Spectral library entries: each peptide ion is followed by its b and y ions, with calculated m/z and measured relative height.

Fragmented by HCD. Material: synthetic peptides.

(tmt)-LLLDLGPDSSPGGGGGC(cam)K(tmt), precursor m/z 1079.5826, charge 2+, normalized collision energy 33
343.254 37 b1
376.276 13 y1
456.338 42 b2
536.306 5 y2
569.422 29 b3
593.328 6 y3
650.349 7 y4
652.809 2 y12^2
681.319 3 y13^2
684.449 100 b4
707.371 7 y5
737.862 1 y14^2
764.392 7 y6
797.533 32 b5
821.414 5 y7
854.555 25 b6
918.466 54 y8
1005.498 10 y9
1066.635 21 b8
1092.531 30 y10
1153.667 5 b9
1207.557 2 y11
1240.699 7 b10
1304.610 14 y12
1361.632 19 y13
1474.716 13 y14
1589.743 5 y15
1702.827 2 y16

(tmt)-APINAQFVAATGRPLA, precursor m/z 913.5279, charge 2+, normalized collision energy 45
203.139 6 y2
300.192 32 y3
301.207 100 b1
398.260 22 b2
456.293 3 y4
511.344 21 b3
513.314 6 y5
614.362 6 y6
625.387 33 b4
685.399 8 y7
696.424 18 b5
756.436 11 y8
824.483 24 b6
855.505 8 y9
971.551 7 b7
1002.573 7 y10
1070.620 3 b8
1130.632 5 y11
1141.657 2 b9
1201.669 5 y12
1315.712 6 y13
1525.849 8 y15
1526.864 4 b13

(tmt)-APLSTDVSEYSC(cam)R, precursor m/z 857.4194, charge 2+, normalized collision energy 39
175.119 26 y1
301.207 100 b1
335.150 7 y2
398.260 9 b2
422.182 9 y3
511.344 13 b3
585.245 28 y4
598.376 8 b4
699.424 3 b5
707.319 1 y12^2
714.288 4 y5
801.320 10 y6
814.451 27 b6
900.388 41 y7
913.519 4 b7
1000.551 4 b8
1015.415 5 y8
1116.463 4 y9
1129.594 5 b9
1203.495 9 y10
1292.657 1 b10
1316.579 4 y11
1413.631 22 y12
1539.720 2 b12